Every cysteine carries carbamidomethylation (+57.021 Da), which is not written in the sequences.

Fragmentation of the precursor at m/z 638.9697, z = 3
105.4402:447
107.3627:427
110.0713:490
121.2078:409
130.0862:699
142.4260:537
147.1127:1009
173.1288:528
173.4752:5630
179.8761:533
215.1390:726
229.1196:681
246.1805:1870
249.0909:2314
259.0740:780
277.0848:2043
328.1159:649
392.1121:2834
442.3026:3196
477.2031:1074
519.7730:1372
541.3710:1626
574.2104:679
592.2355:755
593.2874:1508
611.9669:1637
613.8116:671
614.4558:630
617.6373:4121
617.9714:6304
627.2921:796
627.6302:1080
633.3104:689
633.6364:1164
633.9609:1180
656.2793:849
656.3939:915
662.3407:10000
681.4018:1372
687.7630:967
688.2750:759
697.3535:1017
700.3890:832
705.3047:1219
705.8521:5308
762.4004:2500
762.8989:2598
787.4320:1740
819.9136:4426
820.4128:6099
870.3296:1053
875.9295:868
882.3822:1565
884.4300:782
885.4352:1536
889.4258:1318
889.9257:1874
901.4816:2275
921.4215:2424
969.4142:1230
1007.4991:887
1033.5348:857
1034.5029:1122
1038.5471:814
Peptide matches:
- M(ox)EDLSPSTHNMDVPVVK - 99%
Mass error: +0.5 ppm
Explained intensity: 66%
Bonds covered: 15 of 16
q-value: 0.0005
Protein: Eukaryotic translation initiation factor 5A (tif51, B6K1S7)
Precursor neutral mass: 1913.887 Da
Residues the ladder does not order: S7-T8
Fragment ions: {"110.0713": "imm. H", "130.0862": "y1-NH3+", "147.1127": "y1+", "173.1288": "y3++", "229.1196": "DL internal", "246.1805": "y2+", "249.0909": "a2+", "259.0740": "b2-H2O+", "277.0848": "b2+", "328.1159": "b3-CH4SO+", "392.1121": "b3+", "442.3026": "y4+", "519.7730": "y9++", "541.3710": "y5+", "574.2104": "b5-H2O+", "592.2355": "b5+", "613.8116": "y11++", "617.6373": "precursor-CH4SO+++", "617.9714": "precursor-CH4SO+++ isotope", "656.3939": "y6+", "662.3407": "y12++", "687.7630": "b12++", "697.3535": "y13-NH3++", "705.8521": "y13++", "762.4004": "y14++", "762.8989": "y14++ isotope", "787.4320": "y7+", "819.9136": "y15++", "820.4128": "y15++ isotope", "875.9295": "y16-NH3++", "884.4300": "y16++", "901.4816": "y8+", "1038.5471": "y9+"}

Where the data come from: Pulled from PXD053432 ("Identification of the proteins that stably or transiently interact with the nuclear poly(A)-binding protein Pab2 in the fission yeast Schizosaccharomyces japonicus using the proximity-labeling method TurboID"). This sample is of Schizosaccharomyces japonicus origin. Cells lysed in RIPA buffer; biotinylated proteins captured on streptavidin beads, trypsin-digested, desalted on SOLAµ plates; label-free nanoLC-MS/MS (Easy-nLC 1200, 60-min C18 gradient) on Orbitrap Fusion; MaxQuant search. Sample details: material: vegetative cells; genotype: parental strain (untagged); treatment: no bait (parental control); extract: streptavidin enrichment of biotinylated proteins. Cleavage enzyme: trypsin. Instrument: Orbitrap Fusion, HCD.